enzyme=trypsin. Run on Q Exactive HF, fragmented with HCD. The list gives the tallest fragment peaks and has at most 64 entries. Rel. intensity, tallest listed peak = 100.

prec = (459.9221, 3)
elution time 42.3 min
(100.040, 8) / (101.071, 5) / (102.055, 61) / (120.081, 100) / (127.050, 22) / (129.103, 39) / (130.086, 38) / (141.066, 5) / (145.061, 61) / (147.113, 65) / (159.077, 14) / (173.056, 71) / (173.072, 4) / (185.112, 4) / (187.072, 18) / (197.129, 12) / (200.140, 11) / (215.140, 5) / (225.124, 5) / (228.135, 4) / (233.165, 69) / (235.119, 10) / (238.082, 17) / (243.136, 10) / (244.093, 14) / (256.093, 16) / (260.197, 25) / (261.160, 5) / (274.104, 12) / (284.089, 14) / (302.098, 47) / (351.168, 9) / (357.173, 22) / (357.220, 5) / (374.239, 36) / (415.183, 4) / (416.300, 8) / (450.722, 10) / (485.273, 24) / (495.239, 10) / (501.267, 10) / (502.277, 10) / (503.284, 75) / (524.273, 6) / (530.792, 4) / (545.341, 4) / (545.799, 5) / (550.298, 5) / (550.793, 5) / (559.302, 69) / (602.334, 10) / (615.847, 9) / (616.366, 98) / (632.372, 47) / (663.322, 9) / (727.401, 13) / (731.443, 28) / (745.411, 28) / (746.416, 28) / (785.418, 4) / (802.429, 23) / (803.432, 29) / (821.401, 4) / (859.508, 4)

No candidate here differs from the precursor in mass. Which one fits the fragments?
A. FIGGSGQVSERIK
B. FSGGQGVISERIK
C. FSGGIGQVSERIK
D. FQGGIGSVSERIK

Select A (FIGGSGQVSERIK). Matched ions (b and y): 12 for A, 6 for B, 8 for C and 7 for D.

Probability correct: 0.99
Annotated peaks:
y1: 147.113
y2: 260.197
y3: 416.300
y4: 545.341
y5: 632.372
y6: 731.443
y7: 859.508
y9++: 502.277
y10++: 530.792
y11++: 559.302
y12++: 615.847
b2: 261.160
y1-H2O: 129.103
y1-NH3: 130.086
y3-NH3++: 200.140
y6-H2O++: 357.220
y11-H2O++: 550.298
y11-NH3++: 550.793
a2: 233.165
int IGG: 228.135
immonium Q: 101.071
immonium E: 102.055
immonium F: 120.081